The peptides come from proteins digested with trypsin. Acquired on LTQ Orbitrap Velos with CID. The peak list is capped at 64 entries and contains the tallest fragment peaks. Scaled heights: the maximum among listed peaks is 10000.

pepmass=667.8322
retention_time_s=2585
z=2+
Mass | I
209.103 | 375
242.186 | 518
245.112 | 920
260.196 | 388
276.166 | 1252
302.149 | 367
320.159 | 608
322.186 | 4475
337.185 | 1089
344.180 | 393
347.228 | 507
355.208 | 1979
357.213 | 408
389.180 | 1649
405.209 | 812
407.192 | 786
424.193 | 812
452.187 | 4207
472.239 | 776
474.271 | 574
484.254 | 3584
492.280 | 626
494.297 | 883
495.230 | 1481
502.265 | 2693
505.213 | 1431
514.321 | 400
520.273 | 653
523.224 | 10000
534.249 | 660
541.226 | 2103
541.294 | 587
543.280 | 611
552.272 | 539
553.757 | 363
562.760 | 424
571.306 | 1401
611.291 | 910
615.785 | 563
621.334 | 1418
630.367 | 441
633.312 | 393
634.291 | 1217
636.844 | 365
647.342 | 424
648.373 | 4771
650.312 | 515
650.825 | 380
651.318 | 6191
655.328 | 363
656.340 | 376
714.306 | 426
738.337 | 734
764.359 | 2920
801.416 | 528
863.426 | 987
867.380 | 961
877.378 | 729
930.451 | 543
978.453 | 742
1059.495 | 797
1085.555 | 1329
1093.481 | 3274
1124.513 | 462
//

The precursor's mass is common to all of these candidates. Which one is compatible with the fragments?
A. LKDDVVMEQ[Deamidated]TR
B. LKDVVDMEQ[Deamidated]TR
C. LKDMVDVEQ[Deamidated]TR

LKDDVVMEQ[Deamidated]TR, choice A. Matching b and y ions: 15 for A, 11 for B and 12 for C.

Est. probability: 0.99
Ion assignments: 276.166 y2, 405.209 y3, 534.249 y4, 764.359 y6, 863.426 y7, 978.453 y8, 1093.481 y9, 611.291 y10(2+), 242.186 b2, 357.213 b3, 472.239 b4, 571.306 b5, 801.416 b7, 930.451 b8, 1059.495 b9